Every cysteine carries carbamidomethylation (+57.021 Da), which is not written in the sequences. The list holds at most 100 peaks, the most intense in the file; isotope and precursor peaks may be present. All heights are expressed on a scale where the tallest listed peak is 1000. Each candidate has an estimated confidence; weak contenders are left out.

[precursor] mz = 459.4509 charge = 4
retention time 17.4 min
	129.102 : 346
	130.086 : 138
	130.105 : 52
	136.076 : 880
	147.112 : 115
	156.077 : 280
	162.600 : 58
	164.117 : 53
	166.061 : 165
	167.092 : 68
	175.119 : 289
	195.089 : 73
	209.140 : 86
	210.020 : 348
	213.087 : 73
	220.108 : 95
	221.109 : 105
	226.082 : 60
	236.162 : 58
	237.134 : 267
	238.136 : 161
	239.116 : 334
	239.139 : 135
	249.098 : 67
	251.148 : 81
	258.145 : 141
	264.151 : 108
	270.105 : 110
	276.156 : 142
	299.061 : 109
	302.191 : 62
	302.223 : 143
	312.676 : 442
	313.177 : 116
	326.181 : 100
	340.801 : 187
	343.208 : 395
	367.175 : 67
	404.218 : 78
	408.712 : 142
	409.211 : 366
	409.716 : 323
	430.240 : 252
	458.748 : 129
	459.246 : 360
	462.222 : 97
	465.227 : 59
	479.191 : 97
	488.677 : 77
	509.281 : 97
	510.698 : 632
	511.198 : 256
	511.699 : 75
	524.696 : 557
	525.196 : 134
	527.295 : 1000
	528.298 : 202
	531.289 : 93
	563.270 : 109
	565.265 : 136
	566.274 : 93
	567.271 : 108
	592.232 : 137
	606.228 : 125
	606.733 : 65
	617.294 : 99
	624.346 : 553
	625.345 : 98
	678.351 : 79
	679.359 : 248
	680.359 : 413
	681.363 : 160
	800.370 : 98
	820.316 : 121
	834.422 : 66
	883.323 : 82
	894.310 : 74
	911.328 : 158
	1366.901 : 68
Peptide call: THQHSCCHYPPSPAR
ID confidence: almost certain, 99%
Theoretical neutral mass: 1833.7788 Da; Precursor mass error: -2.3 ppm; Intensity explained: 41%; Neutral mass: 1833.774 Da
Fragment annotation: 136.076: Y immonium, 175.119: y_1, 239.116: b_2, 264.151: y_5++, 312.676: y_6++, 313.177: y_6++ iso1, 326.181: y_3-NH3, 343.208: y_3, 367.175: b_3, 430.240: y_4, 509.281: y_5-H2O, 524.696: b_8++, 525.196: b_8++ iso1, 527.295: y_5, 528.298: y_5 iso1, 606.228: b_9++, 606.733: b_9++ iso1, 624.346: y_6, 625.345: y_6 iso1, 894.310: b_7-NH3, 911.328: b_7

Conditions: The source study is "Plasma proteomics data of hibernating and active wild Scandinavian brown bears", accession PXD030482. Organism of origin: Ursus arctos arctos. Sample conditions: material: blood plasma (EDTA); extract: 50K MWCO filter permeate. Proteolysis was carried out with trypsin. Tandem mass spectra were obtained on Q Exactive HF by means of HCD fragmentation.